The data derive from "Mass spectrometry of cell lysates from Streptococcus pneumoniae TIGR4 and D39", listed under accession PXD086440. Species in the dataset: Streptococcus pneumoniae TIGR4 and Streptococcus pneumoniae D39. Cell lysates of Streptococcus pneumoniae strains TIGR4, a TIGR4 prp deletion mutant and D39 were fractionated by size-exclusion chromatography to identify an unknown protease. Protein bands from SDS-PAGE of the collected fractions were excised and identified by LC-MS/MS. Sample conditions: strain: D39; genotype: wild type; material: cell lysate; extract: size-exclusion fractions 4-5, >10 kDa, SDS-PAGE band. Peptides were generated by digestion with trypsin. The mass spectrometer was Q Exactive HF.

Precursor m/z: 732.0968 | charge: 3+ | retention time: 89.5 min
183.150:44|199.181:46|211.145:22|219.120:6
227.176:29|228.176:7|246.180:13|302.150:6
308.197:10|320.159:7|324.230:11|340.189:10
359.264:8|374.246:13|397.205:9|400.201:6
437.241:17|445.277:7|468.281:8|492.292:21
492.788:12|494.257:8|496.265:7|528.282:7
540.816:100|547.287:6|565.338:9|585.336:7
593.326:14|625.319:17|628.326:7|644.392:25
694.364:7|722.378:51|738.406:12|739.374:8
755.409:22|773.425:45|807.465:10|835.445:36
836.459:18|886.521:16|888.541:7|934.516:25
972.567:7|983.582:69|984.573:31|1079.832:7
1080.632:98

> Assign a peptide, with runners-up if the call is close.
  LIFATGSTPILPPIEGVEIVK, probability 0.99

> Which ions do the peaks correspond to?
183.15 internal PI-CO
199.18 a2
211.15 internal PI
227.18 b2
246.18 y2
302.15 internal FAT-H2O
308.20 internal LPP
320.16 internal FAT
359.26 y3
374.25 b3
397.21 internal PIEG
437.24 internal PPIE
445.28 b4
492.29 y9^2+
494.26 internal PPIEG
540.82 y10^2+
585.34 b6-H2O
593.33 internal PPIEGV
625.32 internal PIEGVE
644.39 y6
773.43 y7
886.52 y8
983.58 y9
984.57 y19^2+
1080.63 y10

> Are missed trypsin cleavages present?
No missed cleavages.

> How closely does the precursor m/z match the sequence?
The theoretical value, m/z 732.0960, yields a relative error of +1.1 ppm.